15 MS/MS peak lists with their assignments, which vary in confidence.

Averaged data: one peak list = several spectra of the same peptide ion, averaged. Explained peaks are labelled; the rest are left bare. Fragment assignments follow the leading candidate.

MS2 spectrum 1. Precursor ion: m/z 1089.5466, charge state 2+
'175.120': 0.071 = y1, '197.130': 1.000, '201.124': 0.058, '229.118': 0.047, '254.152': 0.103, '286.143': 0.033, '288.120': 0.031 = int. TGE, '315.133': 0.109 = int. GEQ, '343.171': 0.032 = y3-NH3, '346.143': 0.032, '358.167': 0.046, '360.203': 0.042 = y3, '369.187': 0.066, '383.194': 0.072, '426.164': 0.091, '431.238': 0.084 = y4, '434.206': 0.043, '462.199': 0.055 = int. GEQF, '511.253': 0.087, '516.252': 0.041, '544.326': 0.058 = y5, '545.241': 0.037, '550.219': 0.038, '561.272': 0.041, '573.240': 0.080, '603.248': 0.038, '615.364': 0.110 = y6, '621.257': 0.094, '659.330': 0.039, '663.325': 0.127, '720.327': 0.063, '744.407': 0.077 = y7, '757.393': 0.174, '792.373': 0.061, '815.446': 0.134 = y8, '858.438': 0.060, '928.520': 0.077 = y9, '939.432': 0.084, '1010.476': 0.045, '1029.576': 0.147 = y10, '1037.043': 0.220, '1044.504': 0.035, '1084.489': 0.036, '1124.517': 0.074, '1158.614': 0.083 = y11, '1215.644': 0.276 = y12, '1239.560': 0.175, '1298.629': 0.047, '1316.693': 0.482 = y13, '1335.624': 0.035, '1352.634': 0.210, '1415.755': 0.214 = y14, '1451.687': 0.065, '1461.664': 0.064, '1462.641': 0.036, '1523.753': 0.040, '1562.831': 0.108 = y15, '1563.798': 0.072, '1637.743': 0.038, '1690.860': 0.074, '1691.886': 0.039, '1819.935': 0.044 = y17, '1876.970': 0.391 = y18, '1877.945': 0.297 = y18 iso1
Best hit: LM(+57.02)GEQFVTGETIAEALANAR
Estimated confidence: 0.65
Next best: (+57.02)-LMGEQFVTGETIAEALANAR (prob. 0.30)
Localization is not certain.

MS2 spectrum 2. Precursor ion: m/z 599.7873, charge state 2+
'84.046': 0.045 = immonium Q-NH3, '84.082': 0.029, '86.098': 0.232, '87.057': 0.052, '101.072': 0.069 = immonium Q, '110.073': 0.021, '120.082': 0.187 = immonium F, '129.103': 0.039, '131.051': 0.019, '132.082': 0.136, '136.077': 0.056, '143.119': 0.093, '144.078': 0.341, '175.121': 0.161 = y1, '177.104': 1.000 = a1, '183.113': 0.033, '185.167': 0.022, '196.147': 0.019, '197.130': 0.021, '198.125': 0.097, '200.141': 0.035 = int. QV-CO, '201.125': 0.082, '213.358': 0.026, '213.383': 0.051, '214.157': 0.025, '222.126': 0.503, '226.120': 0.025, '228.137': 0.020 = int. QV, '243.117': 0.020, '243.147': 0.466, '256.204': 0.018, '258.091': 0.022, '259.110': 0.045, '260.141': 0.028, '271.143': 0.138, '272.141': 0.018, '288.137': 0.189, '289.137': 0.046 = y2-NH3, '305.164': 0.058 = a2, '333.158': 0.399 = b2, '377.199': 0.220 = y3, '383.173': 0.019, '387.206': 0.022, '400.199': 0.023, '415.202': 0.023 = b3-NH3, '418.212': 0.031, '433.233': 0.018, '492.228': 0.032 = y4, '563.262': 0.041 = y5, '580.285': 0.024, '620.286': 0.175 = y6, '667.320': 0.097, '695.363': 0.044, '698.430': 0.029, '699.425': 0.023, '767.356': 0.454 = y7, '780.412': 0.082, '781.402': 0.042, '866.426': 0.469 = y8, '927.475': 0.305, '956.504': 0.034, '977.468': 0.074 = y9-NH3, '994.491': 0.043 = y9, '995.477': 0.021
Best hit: (+57.02)-FQVFGADAMR
Estimated confidence: 0.99

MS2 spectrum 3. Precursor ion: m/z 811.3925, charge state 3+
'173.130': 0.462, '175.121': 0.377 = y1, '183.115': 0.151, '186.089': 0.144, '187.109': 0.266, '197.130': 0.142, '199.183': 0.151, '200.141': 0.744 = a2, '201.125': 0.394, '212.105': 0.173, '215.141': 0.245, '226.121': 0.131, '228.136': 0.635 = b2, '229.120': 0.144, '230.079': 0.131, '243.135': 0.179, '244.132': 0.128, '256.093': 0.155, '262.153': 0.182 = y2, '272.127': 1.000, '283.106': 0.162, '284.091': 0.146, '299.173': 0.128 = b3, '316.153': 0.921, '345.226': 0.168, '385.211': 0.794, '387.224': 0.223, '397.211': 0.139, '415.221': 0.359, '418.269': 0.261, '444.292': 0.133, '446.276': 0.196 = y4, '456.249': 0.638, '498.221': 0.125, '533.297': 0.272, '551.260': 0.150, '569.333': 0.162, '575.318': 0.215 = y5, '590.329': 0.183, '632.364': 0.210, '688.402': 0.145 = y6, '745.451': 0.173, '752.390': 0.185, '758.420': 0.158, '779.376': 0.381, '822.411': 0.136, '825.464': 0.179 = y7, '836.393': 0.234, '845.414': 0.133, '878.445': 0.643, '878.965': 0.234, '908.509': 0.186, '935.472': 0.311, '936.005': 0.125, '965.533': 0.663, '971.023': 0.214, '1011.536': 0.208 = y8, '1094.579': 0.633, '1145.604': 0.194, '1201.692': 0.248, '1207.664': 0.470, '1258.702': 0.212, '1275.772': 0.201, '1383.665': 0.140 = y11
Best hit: (+57.02)-VAANFFDQVENEWHLEAISR
Estimated confidence: 0.99

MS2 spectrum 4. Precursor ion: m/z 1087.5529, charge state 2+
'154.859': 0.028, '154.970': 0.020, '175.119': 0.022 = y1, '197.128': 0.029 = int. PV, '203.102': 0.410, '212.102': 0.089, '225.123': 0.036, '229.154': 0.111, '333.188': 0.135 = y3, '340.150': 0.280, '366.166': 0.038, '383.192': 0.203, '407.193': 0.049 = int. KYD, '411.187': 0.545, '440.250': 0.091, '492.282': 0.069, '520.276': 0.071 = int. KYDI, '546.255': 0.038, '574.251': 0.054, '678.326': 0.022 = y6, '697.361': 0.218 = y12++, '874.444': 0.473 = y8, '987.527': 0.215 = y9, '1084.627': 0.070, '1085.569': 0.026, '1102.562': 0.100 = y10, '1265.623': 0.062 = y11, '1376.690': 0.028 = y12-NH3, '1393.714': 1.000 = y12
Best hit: AM(+15.99)YSIAKKYDIPVVMDSAR
Estimated confidence: 0.90

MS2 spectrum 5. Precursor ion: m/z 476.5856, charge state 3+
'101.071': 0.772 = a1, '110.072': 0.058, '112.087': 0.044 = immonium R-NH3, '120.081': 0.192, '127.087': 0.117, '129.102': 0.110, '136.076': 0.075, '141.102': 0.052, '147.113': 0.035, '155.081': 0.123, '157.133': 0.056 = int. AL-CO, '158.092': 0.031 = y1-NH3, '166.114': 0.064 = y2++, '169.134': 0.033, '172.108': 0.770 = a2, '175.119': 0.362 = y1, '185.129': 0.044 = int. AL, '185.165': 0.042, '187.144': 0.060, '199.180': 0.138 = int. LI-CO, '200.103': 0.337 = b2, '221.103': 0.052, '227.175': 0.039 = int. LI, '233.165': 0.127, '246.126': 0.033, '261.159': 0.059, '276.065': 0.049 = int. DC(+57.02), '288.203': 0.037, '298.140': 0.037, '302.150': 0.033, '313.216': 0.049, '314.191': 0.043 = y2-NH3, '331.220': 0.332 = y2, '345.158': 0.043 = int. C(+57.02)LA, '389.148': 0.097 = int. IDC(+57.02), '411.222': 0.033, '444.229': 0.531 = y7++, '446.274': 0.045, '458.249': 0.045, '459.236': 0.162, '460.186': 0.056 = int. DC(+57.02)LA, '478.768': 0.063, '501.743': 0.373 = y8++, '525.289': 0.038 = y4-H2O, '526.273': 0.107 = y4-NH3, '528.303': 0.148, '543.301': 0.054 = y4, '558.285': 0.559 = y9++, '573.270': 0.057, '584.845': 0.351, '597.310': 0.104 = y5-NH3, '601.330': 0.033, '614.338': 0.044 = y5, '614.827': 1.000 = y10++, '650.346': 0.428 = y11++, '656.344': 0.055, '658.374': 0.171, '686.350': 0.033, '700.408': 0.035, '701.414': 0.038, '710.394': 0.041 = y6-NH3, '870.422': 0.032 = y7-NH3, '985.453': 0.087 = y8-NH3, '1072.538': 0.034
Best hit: (+57.02)-AALIDC(+57.02)LAPDRR
Estimated confidence: 0.99

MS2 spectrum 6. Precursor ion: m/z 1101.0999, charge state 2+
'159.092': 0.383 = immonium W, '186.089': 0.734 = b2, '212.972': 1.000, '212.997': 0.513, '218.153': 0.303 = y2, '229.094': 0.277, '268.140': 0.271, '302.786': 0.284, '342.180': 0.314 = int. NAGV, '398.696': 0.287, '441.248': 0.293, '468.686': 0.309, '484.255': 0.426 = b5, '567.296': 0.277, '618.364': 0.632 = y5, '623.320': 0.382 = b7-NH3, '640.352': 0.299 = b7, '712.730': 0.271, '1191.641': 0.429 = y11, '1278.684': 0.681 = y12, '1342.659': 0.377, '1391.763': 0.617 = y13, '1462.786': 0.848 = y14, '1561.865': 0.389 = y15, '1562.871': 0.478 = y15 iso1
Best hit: NAINAGVVALSTTNTGVWTLAK
Estimated confidence: 0.90

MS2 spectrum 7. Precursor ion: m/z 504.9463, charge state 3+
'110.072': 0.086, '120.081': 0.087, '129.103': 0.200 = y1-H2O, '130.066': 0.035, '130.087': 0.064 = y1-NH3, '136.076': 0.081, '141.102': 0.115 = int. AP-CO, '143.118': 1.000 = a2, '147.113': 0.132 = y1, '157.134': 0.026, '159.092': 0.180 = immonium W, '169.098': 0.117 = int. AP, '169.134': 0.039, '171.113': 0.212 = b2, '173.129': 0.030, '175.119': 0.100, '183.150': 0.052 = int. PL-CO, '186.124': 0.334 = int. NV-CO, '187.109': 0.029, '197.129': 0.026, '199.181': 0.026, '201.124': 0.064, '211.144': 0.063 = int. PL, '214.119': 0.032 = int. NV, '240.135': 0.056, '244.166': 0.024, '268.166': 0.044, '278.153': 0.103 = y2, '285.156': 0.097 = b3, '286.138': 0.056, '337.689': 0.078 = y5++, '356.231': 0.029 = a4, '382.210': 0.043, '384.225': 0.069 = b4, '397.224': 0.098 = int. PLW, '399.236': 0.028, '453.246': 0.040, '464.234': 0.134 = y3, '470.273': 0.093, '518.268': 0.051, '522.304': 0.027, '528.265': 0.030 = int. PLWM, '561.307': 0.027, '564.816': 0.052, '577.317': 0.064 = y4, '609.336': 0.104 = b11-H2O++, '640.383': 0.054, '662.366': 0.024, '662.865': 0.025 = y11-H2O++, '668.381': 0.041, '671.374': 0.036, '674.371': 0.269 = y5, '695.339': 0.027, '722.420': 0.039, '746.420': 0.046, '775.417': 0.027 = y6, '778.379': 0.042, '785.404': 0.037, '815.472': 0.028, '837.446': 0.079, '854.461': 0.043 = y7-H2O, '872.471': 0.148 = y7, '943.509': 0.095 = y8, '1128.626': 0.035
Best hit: GINVK(+58.01)APTPLWMK
Estimated confidence: 0.99

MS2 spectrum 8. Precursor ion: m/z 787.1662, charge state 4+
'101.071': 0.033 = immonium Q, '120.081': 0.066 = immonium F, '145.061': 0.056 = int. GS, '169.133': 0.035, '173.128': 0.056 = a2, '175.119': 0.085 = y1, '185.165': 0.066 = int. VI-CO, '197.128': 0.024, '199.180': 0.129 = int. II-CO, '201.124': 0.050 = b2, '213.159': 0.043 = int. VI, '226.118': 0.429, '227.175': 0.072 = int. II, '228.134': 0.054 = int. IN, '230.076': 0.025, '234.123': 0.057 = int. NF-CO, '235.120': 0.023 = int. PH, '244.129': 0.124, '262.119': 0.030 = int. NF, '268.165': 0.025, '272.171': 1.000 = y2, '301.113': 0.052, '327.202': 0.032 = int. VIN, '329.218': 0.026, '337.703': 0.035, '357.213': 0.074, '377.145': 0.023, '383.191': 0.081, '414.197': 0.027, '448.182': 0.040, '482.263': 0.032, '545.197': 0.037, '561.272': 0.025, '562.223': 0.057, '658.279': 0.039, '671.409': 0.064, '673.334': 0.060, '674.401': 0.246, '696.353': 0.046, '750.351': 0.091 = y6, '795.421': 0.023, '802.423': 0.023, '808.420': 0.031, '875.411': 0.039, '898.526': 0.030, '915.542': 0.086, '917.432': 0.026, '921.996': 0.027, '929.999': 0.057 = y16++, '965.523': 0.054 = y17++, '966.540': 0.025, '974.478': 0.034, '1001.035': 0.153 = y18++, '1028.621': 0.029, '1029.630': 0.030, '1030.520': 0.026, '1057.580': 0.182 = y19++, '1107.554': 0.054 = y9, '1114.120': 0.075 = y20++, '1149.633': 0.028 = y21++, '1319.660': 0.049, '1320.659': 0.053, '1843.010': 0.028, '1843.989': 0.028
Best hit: TVINFD(+43.99)NAIIAAGSRPIQLPFIPHEDPR
Estimated confidence: 0.90

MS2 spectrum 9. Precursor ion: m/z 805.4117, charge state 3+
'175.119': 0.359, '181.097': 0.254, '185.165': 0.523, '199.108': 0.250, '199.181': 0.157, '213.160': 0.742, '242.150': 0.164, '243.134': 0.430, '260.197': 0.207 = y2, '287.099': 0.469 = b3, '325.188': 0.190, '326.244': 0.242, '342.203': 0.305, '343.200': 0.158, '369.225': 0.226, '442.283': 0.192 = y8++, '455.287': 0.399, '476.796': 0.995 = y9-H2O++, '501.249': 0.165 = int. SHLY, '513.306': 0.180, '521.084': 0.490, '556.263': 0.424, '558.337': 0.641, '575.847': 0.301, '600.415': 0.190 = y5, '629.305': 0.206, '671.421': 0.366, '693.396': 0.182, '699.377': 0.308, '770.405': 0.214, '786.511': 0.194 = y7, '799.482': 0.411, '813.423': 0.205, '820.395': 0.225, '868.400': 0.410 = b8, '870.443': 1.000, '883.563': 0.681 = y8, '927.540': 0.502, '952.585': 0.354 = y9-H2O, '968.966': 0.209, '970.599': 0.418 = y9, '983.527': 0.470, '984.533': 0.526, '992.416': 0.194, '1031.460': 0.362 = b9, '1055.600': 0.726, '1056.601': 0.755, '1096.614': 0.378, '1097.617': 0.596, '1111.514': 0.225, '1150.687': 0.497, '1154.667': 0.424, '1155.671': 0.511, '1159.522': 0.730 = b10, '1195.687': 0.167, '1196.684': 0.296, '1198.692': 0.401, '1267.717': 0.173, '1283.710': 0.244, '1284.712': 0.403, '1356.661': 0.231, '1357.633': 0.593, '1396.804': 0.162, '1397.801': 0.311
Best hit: GNDMISHLYQPM(+57.02)SPSVLNLIK
Estimated confidence: 0.90

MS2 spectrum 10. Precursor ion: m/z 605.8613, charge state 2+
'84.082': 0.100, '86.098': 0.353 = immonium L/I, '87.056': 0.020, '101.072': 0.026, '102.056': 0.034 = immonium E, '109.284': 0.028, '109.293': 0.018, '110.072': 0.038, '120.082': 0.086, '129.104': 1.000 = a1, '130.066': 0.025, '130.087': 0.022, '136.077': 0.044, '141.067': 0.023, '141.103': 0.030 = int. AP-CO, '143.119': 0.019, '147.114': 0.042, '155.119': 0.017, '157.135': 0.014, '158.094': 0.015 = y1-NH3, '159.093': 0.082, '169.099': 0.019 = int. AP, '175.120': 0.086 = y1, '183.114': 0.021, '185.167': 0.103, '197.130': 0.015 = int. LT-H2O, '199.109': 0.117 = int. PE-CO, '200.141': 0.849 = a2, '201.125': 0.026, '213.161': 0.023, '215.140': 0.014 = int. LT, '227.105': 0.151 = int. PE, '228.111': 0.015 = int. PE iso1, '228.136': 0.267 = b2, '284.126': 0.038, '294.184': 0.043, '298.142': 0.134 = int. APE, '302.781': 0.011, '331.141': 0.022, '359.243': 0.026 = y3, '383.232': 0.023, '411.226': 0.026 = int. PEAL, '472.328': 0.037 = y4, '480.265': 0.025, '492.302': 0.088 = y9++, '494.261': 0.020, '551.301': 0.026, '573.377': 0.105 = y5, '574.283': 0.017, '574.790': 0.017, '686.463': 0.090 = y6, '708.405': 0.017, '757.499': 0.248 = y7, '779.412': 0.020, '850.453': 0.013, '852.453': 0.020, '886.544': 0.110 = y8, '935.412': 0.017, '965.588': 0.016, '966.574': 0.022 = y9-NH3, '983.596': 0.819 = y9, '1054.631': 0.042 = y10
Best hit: (+57.02)-VAPEALTLLAR
Estimated confidence: 0.99

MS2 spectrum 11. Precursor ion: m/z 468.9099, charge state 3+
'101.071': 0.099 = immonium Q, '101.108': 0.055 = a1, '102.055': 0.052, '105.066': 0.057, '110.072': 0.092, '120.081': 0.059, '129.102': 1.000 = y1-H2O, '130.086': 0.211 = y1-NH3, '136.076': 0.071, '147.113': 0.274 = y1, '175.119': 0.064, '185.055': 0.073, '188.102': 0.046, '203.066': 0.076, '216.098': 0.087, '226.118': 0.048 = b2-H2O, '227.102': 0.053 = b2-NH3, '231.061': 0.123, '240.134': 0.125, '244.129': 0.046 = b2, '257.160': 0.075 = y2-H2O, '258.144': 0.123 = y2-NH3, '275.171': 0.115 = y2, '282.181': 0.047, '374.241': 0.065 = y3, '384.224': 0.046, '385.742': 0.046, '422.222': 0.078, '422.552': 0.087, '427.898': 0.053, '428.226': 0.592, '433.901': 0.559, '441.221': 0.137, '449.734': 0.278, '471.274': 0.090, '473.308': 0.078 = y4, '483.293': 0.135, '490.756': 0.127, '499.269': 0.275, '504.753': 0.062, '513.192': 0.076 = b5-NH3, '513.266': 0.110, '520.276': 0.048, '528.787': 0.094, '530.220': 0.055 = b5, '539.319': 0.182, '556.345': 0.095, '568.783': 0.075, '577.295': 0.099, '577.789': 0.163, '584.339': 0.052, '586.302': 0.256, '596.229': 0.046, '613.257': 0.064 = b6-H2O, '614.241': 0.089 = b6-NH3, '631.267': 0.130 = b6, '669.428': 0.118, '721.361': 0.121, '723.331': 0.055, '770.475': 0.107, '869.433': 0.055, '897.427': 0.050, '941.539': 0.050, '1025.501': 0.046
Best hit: KDDGNTIM(+57.02)VVQK
Estimated confidence: 0.99

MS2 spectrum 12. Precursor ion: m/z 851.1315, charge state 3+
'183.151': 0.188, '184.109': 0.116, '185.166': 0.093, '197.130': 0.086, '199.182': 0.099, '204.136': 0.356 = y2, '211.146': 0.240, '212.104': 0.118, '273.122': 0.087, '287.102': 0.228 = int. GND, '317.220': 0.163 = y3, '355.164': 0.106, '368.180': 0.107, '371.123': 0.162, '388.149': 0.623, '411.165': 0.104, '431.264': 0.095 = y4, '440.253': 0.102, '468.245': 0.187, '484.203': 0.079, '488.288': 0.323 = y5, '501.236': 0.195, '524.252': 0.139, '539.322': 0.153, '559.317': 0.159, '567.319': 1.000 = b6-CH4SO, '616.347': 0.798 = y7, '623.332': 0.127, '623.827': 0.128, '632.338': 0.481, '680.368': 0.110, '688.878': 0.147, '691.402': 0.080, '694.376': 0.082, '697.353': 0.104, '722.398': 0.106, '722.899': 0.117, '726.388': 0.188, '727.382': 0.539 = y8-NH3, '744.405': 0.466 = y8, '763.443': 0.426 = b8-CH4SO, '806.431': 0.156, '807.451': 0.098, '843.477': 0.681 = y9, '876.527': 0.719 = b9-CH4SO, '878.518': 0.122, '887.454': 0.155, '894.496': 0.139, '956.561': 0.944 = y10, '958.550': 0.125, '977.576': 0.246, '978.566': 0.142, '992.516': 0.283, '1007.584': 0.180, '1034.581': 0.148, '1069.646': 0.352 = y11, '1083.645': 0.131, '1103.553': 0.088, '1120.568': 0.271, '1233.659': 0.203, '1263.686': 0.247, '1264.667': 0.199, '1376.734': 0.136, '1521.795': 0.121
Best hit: VAEM(+15.99)LAPVLT(+42.01)GNDLILVQGAGNIGK
Estimated confidence: 0.90

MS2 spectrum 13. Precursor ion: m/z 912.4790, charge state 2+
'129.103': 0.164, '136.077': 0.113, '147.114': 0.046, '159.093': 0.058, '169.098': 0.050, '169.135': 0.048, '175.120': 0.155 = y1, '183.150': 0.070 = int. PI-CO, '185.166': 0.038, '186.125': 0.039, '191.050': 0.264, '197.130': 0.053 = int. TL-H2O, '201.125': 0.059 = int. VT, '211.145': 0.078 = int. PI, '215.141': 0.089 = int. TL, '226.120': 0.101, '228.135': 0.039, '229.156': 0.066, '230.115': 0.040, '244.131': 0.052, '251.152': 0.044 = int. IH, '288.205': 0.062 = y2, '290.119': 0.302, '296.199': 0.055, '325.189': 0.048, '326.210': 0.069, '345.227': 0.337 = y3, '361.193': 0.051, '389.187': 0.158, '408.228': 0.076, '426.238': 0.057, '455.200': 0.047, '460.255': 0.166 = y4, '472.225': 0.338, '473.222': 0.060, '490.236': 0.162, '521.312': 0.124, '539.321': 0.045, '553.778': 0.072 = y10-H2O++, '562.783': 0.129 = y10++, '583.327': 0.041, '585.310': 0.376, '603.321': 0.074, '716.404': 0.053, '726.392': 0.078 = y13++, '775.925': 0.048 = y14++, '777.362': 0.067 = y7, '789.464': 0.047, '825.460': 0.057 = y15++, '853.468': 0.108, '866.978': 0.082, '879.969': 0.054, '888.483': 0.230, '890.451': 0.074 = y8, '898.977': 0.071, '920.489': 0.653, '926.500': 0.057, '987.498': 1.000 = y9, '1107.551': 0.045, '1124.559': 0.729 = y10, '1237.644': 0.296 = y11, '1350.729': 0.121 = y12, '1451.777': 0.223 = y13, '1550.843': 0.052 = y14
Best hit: (+43.01)-MVVTLIHPIAMDDGLR
Estimated confidence: 0.99

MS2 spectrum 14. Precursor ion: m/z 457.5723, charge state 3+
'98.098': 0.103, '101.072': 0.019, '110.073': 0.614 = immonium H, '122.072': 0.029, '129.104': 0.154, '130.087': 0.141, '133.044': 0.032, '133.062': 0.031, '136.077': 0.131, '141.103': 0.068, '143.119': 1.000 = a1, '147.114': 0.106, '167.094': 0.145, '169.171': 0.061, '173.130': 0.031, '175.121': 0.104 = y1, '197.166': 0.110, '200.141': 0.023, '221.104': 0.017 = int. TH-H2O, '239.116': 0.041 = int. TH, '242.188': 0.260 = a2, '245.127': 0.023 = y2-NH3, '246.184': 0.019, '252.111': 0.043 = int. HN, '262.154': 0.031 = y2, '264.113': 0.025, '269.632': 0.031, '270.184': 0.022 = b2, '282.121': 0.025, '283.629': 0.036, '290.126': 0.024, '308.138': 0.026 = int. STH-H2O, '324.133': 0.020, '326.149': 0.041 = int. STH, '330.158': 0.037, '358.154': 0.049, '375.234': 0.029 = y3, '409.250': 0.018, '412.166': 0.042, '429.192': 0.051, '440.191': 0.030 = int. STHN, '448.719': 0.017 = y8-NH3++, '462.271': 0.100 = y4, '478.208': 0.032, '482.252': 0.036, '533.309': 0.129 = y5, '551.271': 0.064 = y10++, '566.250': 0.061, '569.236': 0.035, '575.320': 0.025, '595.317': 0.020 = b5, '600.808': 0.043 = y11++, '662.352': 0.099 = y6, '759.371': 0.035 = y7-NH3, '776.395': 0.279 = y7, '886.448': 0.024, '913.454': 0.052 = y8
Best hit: (+57.02)-LVSTHNEASLSR
Estimated confidence: 0.99

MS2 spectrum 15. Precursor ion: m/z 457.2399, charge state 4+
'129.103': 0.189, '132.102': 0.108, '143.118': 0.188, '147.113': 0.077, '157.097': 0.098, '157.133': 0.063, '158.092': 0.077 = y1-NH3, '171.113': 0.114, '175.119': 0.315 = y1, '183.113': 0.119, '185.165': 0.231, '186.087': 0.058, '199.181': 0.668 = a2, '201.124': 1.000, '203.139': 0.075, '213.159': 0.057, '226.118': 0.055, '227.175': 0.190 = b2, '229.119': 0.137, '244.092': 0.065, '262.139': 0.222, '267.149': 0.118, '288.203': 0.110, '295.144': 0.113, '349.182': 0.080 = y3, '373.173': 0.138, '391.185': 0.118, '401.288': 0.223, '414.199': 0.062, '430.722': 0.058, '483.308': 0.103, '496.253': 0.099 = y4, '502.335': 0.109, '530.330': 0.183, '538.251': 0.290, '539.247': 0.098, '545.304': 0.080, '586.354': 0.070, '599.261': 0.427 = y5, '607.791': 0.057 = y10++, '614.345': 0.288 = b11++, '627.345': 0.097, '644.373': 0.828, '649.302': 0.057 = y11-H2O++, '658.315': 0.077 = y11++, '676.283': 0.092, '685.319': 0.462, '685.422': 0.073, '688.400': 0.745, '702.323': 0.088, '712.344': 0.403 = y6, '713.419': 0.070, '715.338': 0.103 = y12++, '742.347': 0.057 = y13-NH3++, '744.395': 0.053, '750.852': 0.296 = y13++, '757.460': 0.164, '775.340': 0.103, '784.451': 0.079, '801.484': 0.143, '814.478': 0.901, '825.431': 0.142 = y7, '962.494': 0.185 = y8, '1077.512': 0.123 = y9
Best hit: LLVANTHDHILCFSSR
Estimated confidence: 0.99

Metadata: The origin of the sample is Escherichia coli. Note that fragmentation was by HCD.